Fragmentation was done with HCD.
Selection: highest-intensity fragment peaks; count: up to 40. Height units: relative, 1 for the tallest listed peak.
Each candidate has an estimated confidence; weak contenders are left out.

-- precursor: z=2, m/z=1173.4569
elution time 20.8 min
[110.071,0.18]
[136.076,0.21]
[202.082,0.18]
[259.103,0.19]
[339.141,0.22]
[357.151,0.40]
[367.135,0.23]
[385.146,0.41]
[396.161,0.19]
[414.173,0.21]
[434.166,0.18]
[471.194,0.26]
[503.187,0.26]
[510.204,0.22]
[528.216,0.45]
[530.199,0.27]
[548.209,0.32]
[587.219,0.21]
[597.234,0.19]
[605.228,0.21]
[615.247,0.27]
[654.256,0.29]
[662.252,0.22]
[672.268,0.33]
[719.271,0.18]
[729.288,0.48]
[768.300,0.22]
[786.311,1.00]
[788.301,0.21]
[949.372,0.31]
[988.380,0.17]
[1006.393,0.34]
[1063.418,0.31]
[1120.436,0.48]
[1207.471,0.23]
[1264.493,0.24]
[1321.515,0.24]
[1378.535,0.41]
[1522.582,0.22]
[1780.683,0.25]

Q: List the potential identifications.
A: GGSGGSYGGGSGSGGGSGGGYGGGSGGGHSGG
Estimated confidence: 99%

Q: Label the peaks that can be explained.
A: y4 357.15, y5 414.17, y6 471.19, y7 528.22, y8 615.25, y9 672.27, y10 729.29, y11 786.31, y12 949.37, y13 1006.39, y14 1063.42, y15 1120.44, y16 1207.47, y17 1264.49, y18 1321.52, y19 1378.54, y21 1522.58, y25 1780.68, b3 202.08, b4 259.10, y4-H2O 339.14, y5-H2O 396.16, y7-H2O 510.20, y8-H2O 597.23, y9-H2O 654.26, y11-H2O 768.30, y13-H2O 988.38, b6-H2O 385.15, b7-H2O 548.21, b8-H2O 605.23, b9-H2O 662.25, b10-H2O 719.27, immonium H 110.07, immonium Y 136.08